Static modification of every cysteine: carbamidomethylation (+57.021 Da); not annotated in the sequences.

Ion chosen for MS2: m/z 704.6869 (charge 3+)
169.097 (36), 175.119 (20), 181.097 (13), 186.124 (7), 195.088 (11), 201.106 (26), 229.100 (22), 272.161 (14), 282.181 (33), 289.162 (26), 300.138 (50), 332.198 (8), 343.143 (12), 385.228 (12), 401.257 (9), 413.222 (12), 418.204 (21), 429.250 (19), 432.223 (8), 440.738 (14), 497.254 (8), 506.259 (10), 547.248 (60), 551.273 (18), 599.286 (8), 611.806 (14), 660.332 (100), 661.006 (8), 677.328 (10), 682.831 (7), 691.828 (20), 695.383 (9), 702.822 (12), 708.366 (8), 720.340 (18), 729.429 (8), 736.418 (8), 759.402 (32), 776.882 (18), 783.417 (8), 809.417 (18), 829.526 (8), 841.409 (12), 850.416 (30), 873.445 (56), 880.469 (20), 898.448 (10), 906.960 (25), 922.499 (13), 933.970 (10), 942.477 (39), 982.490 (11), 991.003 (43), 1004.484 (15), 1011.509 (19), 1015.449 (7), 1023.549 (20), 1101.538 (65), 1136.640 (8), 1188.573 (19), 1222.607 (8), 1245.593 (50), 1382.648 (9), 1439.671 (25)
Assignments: [(169.097, "internal PA"), (175.119, "y1"), (195.088, "internal GH"), (201.106, "a2"), (229.100, "b2"), (282.181, "internal PAL"), (289.162, "y2"), (300.138, "b3"), (332.198, "internal ALF"), (343.143, "internal PMN"), (385.228, "a4"), (413.222, "b4"), (418.204, "y3"), (429.250, "internal PALF"), (497.254, "b10-H2O 2+"), (506.259, "b10 2+"), (547.248, "y4"), (551.273, "y9 2+"), (660.332, "y5"), (661.006, "y18 3+"), (677.328, "b13 2+"), (691.828, "y12 2+"), (720.340, "y13 2+"), (759.402, "y6"), (776.882, "y14 2+"), (841.409, "y15-H2O 2+"), (850.416, "y15 2+"), (873.445, "y7"), (898.448, "y16-NH3 2+"), (906.960, "y16 2+"), (933.970, "y17-NH3 2+"), (942.477, "y17 2+"), (982.490, "y18-NH3 2+"), (991.003, "y18 2+"), (1004.484, "y8"), (1011.509, "b10"), (1101.538, "y9"), (1188.573, "y10"), (1245.593, "y11"), (1382.648, "y12"), (1439.671, "y13")]
Peptide: MPALFIGHGSPMNVLEENR 99%
Chemical formula: C92H146N26O27S2
Calculated monoisotopic mass: 2111.0292 Da
Error: +4.6 ppm
Explained intensity: 81%
Bonds covered: 18 of 18
Taxon: Photorhabdus laumondii
Neutral mass: 2111.039 Da

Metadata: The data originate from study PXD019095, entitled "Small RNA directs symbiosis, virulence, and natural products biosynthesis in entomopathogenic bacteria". Source organism: Photorhabdus laumondii. Proteins were proteolysed with trypsin. MS/MS acquired on Q Exactive.